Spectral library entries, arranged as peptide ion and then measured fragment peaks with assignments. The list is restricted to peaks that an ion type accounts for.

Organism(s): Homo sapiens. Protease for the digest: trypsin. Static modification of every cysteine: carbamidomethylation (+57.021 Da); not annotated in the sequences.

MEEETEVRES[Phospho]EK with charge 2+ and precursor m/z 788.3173
261.086 28 b2+
390.134 24 b3+
519.169 24 b4+
602.212 32 b5-H2O+
609.283 80 y10-H3PO4++
673.813 26 y11-H3PO4++
722.801 21 y11++
729.389 30 y6-H3PO4+
731.253 71 b6-H2O+
739.329 999 prec-H3PO4++
779.299 25 prec-H2O++
827.367 27 y6+
848.341 21 b7+
858.441 15 y7-H3PO4+
1040.440 18 y8-NH3+
ID confidence: 98%